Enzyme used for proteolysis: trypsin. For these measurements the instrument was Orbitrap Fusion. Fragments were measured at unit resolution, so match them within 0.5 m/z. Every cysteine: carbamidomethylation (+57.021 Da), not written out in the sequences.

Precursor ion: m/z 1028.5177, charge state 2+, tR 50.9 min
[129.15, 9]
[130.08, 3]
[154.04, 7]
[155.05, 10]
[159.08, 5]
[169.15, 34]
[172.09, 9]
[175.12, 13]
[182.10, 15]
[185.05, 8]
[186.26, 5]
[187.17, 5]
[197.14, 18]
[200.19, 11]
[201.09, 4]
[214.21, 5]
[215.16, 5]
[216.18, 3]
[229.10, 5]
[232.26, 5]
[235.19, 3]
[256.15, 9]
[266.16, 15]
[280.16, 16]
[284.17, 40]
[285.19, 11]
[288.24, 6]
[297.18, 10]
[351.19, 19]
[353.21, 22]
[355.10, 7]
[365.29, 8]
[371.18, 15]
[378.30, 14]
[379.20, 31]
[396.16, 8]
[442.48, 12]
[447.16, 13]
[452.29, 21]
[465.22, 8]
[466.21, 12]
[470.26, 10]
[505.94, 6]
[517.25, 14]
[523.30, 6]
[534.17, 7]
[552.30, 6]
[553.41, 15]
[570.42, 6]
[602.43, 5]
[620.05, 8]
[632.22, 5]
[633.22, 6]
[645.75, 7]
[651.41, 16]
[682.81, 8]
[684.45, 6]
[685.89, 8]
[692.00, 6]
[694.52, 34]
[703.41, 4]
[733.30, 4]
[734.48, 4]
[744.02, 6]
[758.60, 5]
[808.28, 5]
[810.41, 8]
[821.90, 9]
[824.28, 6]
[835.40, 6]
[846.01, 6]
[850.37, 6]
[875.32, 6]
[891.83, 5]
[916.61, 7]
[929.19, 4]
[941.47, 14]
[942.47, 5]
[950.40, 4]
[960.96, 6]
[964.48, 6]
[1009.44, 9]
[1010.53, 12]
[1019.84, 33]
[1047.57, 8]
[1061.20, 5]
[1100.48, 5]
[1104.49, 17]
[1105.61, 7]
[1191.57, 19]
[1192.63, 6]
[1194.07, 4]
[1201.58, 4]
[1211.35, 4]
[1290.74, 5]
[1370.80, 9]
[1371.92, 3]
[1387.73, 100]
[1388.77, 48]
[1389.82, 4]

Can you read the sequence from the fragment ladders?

The precursor m/z of 1028.5177 at charge 2+ translates to a neutral mass of 2055.021 Da.

y-ion series, C-terminus onward, starting at 19.018 (water plus a proton):
y1 175.12: +156.10 = R
y2 288.24: +113.12 = L/I
y4 553.41: +265.17 = possibly H + K/Q (order not shown)
y6 810.41: +257.00 = possibly A + W, or C(+57.02) + P, or E + K/Q, or R + T (order not shown)
y7 941.47: +131.06 = M
y8 1104.49: +163.02 = Y
y9 1191.57: +87.08 = S
y10 1290.74: +99.17 = V
y11 1387.73: +96.99 = P
Remainder from the last y ion to MH+: 668.30 = residues left unassigned

From the N-terminus, the b series, with one proton (1.007) as its origin:
b2 200.19: +199.18 = possibly A + K/Q (order not shown)
b3 297.18: +96.99 = P
b4 396.16: +98.98 = V
b6 570.42: +174.26 = perhaps S + S

Given the precursor mass, the b ion at 570.42 and the y ion at 1387.73 break bonds that are 98.89 apart: V

The steps fix [199.18]PV[174.26]VPVSYM[257.00][265.17]LR, where a mass stands for residues that they leave open. L = Leu or Ile.

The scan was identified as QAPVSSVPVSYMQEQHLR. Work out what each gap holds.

QA accounts for the 199.18 gap (calc. 199.096).
SS accounts for the 174.26 gap (calc. 174.064).
QE accounts for the 257.00 gap (calc. 257.101).
QH accounts for the 265.17 gap (calc. 265.117).
Total: 2055.021 Da calculated, 2055.021 Da from the precursor.

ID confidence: high, 99%
Peak assignments: 172.09: a2; 175.12: y1; 182.10: b2-H2O; 200.19: b2; 280.16: b3-NH3; 288.24: y2; 297.18: b3; 378.30: b4-H2O; 379.20: b4-NH3; 396.16: b4; 465.22: b5-H2O; 466.21: b5-NH3; 552.30: b6-H2O; 553.41: y4; 570.42: b6; 651.41: b7-H2O; 694.52: y11²⁺; 744.02: y12²⁺; 810.41: y6; 821.90: y14-H2O²⁺; 941.47: y7; 942.47: y7 M+1; 964.48: y17²⁺; 1019.84: prec-H2O²⁺; 1104.49: y8; 1105.61: y8 M+1; 1191.57: y9; 1192.63: y9 M+1; 1290.74: y10; 1387.73: y11; 1388.77: y11 M+1